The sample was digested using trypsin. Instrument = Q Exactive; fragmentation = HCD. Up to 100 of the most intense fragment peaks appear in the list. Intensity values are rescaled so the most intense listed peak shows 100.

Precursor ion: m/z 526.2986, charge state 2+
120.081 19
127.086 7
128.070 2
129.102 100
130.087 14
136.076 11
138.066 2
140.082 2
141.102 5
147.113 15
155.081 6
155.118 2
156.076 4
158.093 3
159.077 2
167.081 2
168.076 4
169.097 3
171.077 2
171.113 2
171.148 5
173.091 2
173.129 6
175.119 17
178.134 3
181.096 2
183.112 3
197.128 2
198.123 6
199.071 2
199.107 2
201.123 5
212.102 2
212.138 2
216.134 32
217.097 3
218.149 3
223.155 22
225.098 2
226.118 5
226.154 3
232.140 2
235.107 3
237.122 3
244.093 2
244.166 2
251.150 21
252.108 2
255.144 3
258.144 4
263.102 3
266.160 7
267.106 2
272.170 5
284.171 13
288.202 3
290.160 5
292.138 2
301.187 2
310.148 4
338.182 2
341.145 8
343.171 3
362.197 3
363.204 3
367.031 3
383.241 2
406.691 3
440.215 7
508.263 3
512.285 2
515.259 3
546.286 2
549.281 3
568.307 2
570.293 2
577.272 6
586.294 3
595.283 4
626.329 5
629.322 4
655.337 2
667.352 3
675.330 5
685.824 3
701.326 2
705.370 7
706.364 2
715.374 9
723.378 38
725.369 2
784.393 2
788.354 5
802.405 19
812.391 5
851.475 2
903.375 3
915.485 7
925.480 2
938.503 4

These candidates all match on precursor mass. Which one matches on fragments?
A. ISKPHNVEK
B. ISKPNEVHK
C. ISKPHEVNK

It is B, ISKPNEVHK. b and y ions that find a matching peak: 7 for A, 10 for B and 7 for C.

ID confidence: very high, 99%
Fragment annotation:
* 147.11 = y1
* 284.17 = y2
* 383.24 = y3
* 512.29 = y4
* 626.33 = y5
* 723.38 = y6
* 362.20 = y6^2
* 851.48 = y7
* 938.50 = y8
* 201.12 = b2
* 129.10 = y1-H2O
* 130.09 = y1-NH3
* 266.16 = y2-H2O
* 705.37 = y6-H2O
* 706.36 = y6-NH3
* 183.11 = b2-H2O
* 173.13 = a2